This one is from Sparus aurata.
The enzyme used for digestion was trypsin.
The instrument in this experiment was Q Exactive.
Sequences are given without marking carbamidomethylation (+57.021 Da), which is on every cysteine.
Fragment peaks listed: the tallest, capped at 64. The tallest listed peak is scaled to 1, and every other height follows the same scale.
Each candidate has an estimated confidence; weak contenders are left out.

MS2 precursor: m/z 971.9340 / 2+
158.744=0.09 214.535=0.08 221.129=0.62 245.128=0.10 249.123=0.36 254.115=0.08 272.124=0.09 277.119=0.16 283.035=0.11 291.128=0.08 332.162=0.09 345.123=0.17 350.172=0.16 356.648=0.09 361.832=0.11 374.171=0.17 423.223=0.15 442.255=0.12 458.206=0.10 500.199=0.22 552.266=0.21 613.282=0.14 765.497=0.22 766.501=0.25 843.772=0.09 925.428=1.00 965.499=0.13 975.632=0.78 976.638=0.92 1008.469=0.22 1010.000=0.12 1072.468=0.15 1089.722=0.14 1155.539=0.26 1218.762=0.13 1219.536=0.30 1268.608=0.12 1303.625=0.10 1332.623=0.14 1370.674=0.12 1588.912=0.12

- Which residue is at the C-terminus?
  K, lysine.

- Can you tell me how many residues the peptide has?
  Its length is 15 residues.

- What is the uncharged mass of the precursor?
  Multiplying (m/z − 1.00728) by 2 gives a neutral mass of 1941.853 Da.

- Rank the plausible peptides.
  TFTCTLFM[Oxidation]PFEEFEK
ID confidence: almost certain
Other contenders: nothing close

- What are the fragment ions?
  423.223 y3; 552.266 y4; 925.428 y7; 1072.468 y8; 1219.536 y9; 1332.623 y10; 249.123 b2; 350.172 b3; 1008.469 y8-CH4SO; 1155.539 y9-CH4SO; 332.162 b3-H2O; 221.129 a2; 374.171 internal PFE

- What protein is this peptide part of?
  Kynurenine 3-monooxygenase (KMO, A0A671TTI4), residues 225 to 239.

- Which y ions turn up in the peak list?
  y3, y4, y7, y8, y9 and y10.

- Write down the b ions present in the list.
  b2 and b3.

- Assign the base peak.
  m/z 925.428 is assigned as y7, that is, the last 7 residues (PFEEFEK), charge 1+.